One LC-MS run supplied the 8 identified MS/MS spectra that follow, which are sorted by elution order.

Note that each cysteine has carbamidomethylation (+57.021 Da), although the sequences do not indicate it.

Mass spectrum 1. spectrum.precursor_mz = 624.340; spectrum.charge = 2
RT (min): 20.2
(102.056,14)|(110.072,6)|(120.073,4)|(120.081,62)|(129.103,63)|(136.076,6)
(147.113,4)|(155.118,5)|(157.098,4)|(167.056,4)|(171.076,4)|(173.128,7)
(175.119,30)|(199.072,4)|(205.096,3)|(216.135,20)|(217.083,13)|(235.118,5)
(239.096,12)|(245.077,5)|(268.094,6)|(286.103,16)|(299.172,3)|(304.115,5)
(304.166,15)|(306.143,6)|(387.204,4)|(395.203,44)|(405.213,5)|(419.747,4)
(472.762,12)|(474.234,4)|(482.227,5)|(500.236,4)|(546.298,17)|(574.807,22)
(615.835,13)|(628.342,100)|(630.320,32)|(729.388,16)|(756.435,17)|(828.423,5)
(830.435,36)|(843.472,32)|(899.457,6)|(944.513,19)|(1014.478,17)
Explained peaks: 102.056 [E immonium], 120.081 [F immonium], 129.103 [a(2)+], 157.098 [b(2)+], 175.119 [y(1)+], 205.096 [internal GF], 216.135 [internal SK], 304.166 [b(3)+], 306.143 [internal GFT], 387.204 [b(4)-H2O+], 405.213 [b(4)+], 472.762 [b(9)++], 474.234 [b(5)-H2O+], 546.298 [y(9)++], 574.807 [y(10)++], 615.835 [prec-NH3++], 628.342 [y(5)+], 756.435 [y(6)+], 843.472 [y(7)+], 944.513 [b(9)+]
Putative peptide: VGFTSKPVQER (prob. 0.99)
Protein: Hydratase/decarboxylase (Pden_0828, A1B096)
Organism: Paracoccus denitrificans
Measured neutral mass: 1246.665 Da
Probable second peptide in the scan: ESSITVSGGGGPAK, charge 2, m/z 623.82; its peaks: 147.113 [y(1)+], 217.083 [b(2)+], 304.115 [b(3)+], 630.320 [y(8)+], 729.388 [y(9)+], 830.435 [y(10)+]

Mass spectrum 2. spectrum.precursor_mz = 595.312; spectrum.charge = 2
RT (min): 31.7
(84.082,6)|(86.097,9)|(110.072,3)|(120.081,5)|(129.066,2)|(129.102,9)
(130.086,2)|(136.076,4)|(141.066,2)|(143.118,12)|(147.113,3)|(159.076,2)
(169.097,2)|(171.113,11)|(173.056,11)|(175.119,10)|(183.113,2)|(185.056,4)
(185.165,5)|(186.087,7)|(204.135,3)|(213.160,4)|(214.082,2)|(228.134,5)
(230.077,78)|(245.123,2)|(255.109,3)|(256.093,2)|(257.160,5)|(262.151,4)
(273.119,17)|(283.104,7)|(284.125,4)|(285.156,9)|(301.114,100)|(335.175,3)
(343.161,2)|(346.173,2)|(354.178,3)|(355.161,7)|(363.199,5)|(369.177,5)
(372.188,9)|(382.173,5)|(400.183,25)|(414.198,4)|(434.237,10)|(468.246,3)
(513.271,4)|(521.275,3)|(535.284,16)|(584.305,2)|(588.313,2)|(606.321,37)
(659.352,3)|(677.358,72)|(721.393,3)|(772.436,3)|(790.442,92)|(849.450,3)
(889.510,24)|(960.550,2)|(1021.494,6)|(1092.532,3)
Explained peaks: 86.097 [L/I immonium], 129.066 [internal GA], 143.118 [internal AV-CO], 171.113 [internal AV], 173.056 [b(2)+], 175.119 [y(1)+], 185.165 [internal VL-CO], 186.087 [internal GGA], 213.160 [internal VL], 228.134 [internal GAV], 230.077 [b(3)+], 245.123 [y(2)-NH3+], 262.151 [y(2)+], 273.119 [a(4)+], 283.104 [b(4)-H2O+], 285.156 [internal GGAV], 301.114 [b(4)+], 346.173 [y(3)-NH3+], 363.199 [y(3)+], 372.188 [a(5)+], 382.173 [b(5)-H2O+], 400.183 [b(5)+], 434.237 [y(4)+], 513.271 [b(6)+], 535.284 [y(5)+], 584.305 [b(7)+], 588.313 [y(6)-H2O+], 606.321 [y(6)+], 659.352 [y(7)-H2O+], 677.358 [y(7)+], 772.436 [y(8)-H2O+], 790.442 [y(8)+], 889.510 [y(9)+], 960.550 [y(10)+]
Putative peptide: DGGAVLAATATSR (prob. 0.99)
Protein: Propionate 3-nitronate monooxygenase (Pden_3785, A1B8K7)
Organism: Paracoccus denitrificans
Measured neutral mass: 1188.609 Da

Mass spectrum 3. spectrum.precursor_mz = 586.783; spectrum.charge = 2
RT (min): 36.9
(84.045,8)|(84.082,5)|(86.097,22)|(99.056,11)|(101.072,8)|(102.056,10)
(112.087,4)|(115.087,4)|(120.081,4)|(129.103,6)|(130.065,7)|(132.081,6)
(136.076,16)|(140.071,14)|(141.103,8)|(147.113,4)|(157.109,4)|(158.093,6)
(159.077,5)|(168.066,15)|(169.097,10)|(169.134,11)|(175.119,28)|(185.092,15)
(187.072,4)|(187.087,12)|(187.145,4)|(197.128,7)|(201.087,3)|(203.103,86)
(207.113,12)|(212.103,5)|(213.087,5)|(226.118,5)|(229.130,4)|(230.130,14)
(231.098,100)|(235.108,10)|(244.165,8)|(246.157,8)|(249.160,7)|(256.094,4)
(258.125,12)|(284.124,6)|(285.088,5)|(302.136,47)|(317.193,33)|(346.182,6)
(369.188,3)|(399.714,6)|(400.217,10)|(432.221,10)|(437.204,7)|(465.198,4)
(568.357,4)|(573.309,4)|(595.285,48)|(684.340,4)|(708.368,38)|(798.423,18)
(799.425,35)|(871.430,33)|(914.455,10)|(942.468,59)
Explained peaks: 84.045 [E-H2O immonium], 86.097 [L/I immonium], 102.056 [E immonium], 112.087 [R-NH3 immonium], 136.076 [Y immonium], 157.109 [y(1)-H2O+], 158.093 [y(1)-NH3+], 159.077 [internal DA-CO], 175.119 [y(1)+], 187.072 [internal DA], 201.087 [internal EA], 203.103 [a(2)+], 207.113 [internal AY-CO], 213.087 [b(2)-H2O+], 229.130 [y(2)-NH3+], 231.098 [b(2)+], 235.108 [internal AY], 246.157 [y(2)+], 284.124 [b(3)-H2O+], 302.136 [b(3)+], 317.193 [y(3)+], 432.221 [y(4)+], 437.204 [a(4)+], 465.198 [b(4)+], 595.285 [y(5)+], 708.368 [y(6)+], 871.430 [y(7)+], 942.468 [y(8)+]
Putative peptide: TEAYIYDAAR (prob. 0.99)
Protein: Acetyl-CoA acetyltransferase (Pden_2870, A1B610)
Organism: Paracoccus denitrificans
Measured neutral mass: 1171.551 Da

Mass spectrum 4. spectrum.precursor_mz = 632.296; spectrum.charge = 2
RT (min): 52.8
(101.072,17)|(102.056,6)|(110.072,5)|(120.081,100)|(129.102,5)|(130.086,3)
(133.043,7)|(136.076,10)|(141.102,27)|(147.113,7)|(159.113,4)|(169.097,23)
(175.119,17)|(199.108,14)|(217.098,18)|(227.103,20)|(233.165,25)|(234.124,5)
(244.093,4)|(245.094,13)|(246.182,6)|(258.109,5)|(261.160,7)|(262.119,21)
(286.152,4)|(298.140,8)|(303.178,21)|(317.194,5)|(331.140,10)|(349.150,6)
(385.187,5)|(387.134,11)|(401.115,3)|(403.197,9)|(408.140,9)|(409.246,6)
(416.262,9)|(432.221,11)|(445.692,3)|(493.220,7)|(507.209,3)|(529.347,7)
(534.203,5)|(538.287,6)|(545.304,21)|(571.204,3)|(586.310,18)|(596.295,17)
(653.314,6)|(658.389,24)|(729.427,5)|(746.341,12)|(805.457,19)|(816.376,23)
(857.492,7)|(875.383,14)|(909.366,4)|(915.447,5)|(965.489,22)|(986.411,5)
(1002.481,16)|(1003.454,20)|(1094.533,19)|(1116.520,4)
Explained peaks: 102.056 [E immonium], 120.081 [F immonium], 129.102 [y(1)-H2O+], 130.086 [y(1)-NH3+], 136.076 [Y immonium], 147.113 [y(1)+], 234.124 [a(2)+], 245.094 [b(2)-NH3+], 246.182 [y(2)+], 262.119 [b(2)+], 331.140 [b(3)-H2O+], 349.150 [b(3)+], 408.140 [internal YDE], 409.246 [y(3)+], 507.209 [internal VYDE], 538.287 [y(4)+], 571.204 [internal YDEY], 653.314 [y(5)+], 816.376 [y(6)+], 915.447 [y(7)+], 1002.481 [y(8)+], 1116.520 [y(9)+]
Putative peptide: FNSVYDEYVK (prob. 0.99)
Protein: Protein HflK (Pden_3670, A1B893)
Organism: Paracoccus denitrificans
Measured neutral mass: 1262.577 Da
Probable second peptide in the scan: APECFIIEQR, charge 2, m/z 631.81; its peaks: 169.097 [b(2)+], 175.119 [y(1)+], 298.140 [b(3)+], 303.178 [y(2)+], 432.221 [y(3)+], 545.304 [y(4)+], 658.389 [y(5)+], 805.457 [y(6)+], 965.489 [y(7)+], 1094.533 [y(8)+]

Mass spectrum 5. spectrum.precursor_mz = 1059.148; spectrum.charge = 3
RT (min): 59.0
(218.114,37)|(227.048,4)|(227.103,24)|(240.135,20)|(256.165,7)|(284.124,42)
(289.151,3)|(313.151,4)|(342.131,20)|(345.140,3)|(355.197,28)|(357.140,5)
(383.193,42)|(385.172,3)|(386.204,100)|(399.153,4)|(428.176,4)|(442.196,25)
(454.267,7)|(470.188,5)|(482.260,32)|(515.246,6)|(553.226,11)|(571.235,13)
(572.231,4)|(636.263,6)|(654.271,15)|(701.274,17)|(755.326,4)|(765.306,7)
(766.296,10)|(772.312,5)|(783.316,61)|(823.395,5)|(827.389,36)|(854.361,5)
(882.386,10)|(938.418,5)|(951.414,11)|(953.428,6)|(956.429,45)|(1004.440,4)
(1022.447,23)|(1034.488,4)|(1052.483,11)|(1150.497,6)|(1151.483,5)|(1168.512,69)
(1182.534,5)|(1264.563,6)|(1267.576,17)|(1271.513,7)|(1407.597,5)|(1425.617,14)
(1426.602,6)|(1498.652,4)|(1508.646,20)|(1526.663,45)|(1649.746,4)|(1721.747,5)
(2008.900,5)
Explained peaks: 218.114 [y(2)+], 227.103 [internal EP], 240.135 [internal AAP], 256.165 [b(3)+], 284.124 [internal PEG], 289.151 [y(3)+], 313.151 [internal PSQ], 342.131 [internal PED], 345.140 [internal SQE], 357.140 [internal PSGD], 383.193 [internal PEGV], 385.172 [internal TPEG], 386.204 [y(4)+], 399.153 [internal PEDG], 442.196 [internal SQEP], 470.188 [internal PEDGA], 482.260 [internal PEGVV], 515.246 [y(5)+], 571.235 [internal PEDGAT], 572.231 [internal PSGDSQ], 654.271 [internal PDEPSQ], 827.389 [b(9)+], 938.418 [b(10)-H2O+], 956.429 [b(10)+], 1150.497 [y(11)-H2O+], 1151.483 [y(11)-NH3+], 1168.512 [y(11)+], 1182.534 [b(12)+], 1267.576 [y(12)+], 1407.597 [b(15)-H2O+], 1425.617 [b(15)+], 1508.646 [b(16)-H2O+], 1526.663 [b(16)+]
Putative peptide: LAAPSGDSQEPEDGATPEGVVPDEPSQEPAAQ (prob. 0.90)
Protein: MORN repeat-containing protein (Pden_0854, A1B0C2)
Organism: Paracoccus denitrificans
Measured neutral mass: 3174.422 Da

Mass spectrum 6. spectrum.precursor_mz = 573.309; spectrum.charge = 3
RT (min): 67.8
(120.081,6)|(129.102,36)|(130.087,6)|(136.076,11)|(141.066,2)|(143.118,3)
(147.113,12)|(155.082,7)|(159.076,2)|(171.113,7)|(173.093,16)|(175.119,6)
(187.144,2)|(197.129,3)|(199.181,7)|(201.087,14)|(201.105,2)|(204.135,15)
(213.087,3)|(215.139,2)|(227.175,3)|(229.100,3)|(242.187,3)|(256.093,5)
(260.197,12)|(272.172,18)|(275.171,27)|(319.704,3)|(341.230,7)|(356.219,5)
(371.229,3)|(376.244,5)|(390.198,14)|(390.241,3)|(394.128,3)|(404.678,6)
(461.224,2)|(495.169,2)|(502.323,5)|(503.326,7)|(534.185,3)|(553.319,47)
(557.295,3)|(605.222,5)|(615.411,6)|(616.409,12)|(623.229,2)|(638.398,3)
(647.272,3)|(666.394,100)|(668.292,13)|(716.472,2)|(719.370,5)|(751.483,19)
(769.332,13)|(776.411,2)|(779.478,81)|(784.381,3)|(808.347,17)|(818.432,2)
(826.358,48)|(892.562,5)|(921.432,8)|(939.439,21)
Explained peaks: 129.102 [y(1)-H2O+], 130.087 [y(1)-NH3+], 136.076 [Y immonium], 141.066 [internal GT-H2O], 143.118 [internal IG-CO], 147.113 [y(1)+], 159.076 [internal GT], 171.113 [internal IG], 199.181 [internal LI-CO], 204.135 [y(2)+], 213.087 [internal PD], 227.175 [internal LI], 275.171 [y(3)+], 341.230 [b(3)+], 390.198 [y(4)+], 390.241 [b(7)++], 404.678 [y(8)-H2O++], 461.224 [y(9)-H2O++], 495.169 [internal TDYD], 638.398 [a(6)+], 666.394 [b(6)+], 668.292 [y(6)+], 751.483 [a(7)+], 769.332 [y(7)+], 779.478 [b(7)+], 808.347 [y(8)-H2O+], 826.358 [y(8)+], 892.562 [b(8)+], 921.432 [y(9)-H2O+], 939.439 [y(9)+]
Putative peptide: ALRPDLIIGTDYDAGK (prob. 0.99)
Protein: Periplasmic binding protein (Pden_3010, A1B6E9)
Organism: Paracoccus denitrificans
Measured neutral mass: 1716.905 Da

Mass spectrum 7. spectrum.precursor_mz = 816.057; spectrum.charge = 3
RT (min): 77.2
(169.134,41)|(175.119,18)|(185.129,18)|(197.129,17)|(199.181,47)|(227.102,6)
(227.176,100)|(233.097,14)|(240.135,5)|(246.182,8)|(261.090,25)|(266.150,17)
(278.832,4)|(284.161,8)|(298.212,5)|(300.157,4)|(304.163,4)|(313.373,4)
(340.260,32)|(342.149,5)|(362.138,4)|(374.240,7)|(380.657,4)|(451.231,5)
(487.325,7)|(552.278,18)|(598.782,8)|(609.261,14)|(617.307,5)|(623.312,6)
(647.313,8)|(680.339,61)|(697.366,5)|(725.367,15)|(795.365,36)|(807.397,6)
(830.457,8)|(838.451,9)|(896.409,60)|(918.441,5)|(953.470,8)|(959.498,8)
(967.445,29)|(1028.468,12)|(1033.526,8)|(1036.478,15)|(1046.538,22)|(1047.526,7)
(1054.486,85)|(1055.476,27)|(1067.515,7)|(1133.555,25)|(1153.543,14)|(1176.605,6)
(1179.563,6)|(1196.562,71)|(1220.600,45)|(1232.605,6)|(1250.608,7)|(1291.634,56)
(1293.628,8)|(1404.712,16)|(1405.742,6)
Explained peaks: 169.134 [internal PV-CO], 175.119 [y(1)+], 197.129 [internal PV], 199.181 [internal LL-CO], 227.102 [internal EP], 227.176 [internal LL], 233.097 [a(2)+], 261.090 [b(2)+], 266.150 [internal PVS-H2O], 284.161 [internal PVS], 304.163 [y(2)+], 362.138 [b(3)+], 451.231 [y(3)+], 552.278 [y(4)+], 598.782 [b(10)++], 623.312 [y(5)+], 647.313 [b(11)++], 680.339 [y(6)+], 697.366 [a(6)+], 725.367 [b(6)+], 795.365 [y(7)+], 838.451 [b(7)+], 896.409 [y(8)+], 953.470 [b(8)+], 967.445 [y(9)+], 1036.478 [y(10)-H2O+], 1054.486 [y(10)+], 1067.515 [b(9)+], 1153.543 [y(11)+], 1196.562 [b(10)+], 1232.605 [y(12)-H2O+], 1250.608 [y(12)+], 1293.628 [b(11)+]
Putative peptide: METLLHIDNEPVSATDGATFER (prob. 0.99)
Protein: Aldehyde dehydrogenase (Pden_0180, A1AYF2)
Organism: Paracoccus denitrificans
Measured neutral mass: 2445.149 Da

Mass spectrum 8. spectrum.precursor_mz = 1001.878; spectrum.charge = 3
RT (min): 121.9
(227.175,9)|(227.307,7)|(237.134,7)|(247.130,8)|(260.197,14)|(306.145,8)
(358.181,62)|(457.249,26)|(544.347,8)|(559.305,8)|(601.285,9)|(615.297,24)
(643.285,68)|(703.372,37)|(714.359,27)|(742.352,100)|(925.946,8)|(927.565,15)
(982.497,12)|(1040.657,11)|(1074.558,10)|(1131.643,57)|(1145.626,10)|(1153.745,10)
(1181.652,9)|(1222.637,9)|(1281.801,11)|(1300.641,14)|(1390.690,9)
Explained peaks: 227.175 [internal II], 237.134 [internal HV], 260.197 [y(2)+], 306.145 [b(3)+], 544.347 [y(6)+], 643.285 [b(6)+], 714.359 [a(7)+], 742.352 [b(7)+], 925.946 [b(17)++], 927.565 [y(10)+], 982.497 [b(18)++], 1040.657 [y(11)+], 1074.558 [b(20)++], 1131.643 [y(22)++], 1281.801 [y(13)+]
Putative peptide: AAYAEHVPLVGICFGHQIIAQALGGAVIK (prob. 0.90)
Protein: Glutamine amidotransferase class-I (Pden_1396, A1B1V3)
Organism: Paracoccus denitrificans
Measured neutral mass: 3002.612 Da

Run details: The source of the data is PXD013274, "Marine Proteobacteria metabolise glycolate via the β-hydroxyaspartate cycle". The sample was taken from Paracoccus denitrificans PD1222. Experimental condition: strain: PD1222; material: cells; time: mid-exponential phase; extract: SDS lysate, tryptic peptides (SP3). Peptides were generated by digestion with trypsin. The measurements were made on Q Exactive.